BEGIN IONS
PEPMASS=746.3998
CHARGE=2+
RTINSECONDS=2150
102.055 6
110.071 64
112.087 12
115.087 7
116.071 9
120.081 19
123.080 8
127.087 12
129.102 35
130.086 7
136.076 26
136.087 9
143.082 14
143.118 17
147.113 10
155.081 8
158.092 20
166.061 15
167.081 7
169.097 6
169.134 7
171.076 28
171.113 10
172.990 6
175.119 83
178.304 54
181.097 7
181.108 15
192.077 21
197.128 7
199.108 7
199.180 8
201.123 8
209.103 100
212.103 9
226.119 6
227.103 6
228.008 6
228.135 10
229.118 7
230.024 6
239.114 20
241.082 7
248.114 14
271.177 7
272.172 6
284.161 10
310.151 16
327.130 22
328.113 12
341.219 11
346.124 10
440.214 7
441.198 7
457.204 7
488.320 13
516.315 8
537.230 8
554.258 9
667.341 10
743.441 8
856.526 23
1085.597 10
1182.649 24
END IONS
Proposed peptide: AHTPNDLNILVER
Confidence: firm
Also possible: n/a
PTMs: none | Explained intensity: 46% | Backbone bonds with an ion: 7 of 12 | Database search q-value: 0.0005 | Observed mass: 1490.785 Da | Residues whose order the peaks leave open: A1-H2, N5-D6, N8-I9, L10-E12
Peak assignments: immonium E 102.055, immonium H 110.071, immonium R-NH3 112.087, y1-NH3 158.092, y1 175.119, a2 181.108, b2 209.103, b3 310.151, int(PND) 327.130, int(LNI) 341.219, int(PNDL) 440.214, int(NDLN) 457.204, y4 516.315, int(PNDLN) 554.258, int(PNDLNI) 667.341, y6 743.441, y7 856.526, y9 1085.597, y10 1182.649

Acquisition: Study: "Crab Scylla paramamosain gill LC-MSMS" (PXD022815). Species: Scylla paramamosain. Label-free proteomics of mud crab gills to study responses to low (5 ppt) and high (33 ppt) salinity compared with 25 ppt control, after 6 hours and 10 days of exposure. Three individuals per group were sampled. The protease here was trypsin. Fragmentation was carried out by HCD, with Orbitrap Fusion Lumos as the instrument.